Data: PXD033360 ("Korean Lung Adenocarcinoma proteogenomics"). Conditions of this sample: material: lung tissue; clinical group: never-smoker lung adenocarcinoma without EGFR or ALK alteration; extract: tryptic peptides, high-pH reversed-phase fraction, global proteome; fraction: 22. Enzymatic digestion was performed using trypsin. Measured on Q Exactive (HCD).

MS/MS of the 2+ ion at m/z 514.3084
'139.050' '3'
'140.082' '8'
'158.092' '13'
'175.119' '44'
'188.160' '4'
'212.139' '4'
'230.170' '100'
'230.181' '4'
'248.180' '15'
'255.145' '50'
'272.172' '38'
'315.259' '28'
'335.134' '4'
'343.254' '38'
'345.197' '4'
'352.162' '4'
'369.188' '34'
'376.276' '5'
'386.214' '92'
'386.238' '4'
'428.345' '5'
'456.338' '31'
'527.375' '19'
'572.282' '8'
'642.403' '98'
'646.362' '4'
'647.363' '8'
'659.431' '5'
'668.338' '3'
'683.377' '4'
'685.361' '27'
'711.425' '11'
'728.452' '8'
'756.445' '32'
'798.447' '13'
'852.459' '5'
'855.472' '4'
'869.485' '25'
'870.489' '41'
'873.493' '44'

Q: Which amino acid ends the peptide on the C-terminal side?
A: R (arginine).

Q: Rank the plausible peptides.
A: [TMT6plex]-ILADNPR, confident

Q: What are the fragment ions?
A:
* 175.119 = y1 +R
* 272.172 = y2 +P
* 386.214 = y3 +N
* 572.282 = y5 +AD
* 685.361 = y6 +L
* 343.254 = b1 +[TMT6plex]-I
* 456.338 = b2 +L
* 527.375 = b3 +A
* 642.403 = b4 +D
* 756.445 = b5 +N
* 158.092 = y1-17
* 255.145 = y2-17
* 369.188 = y3-17
* 668.338 = y6-17
* 315.259 = a1
* 428.345 = a2
* 728.452 = a5
* 230.170 = whole tag

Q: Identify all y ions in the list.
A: y1, y2, y3, y5 and y6.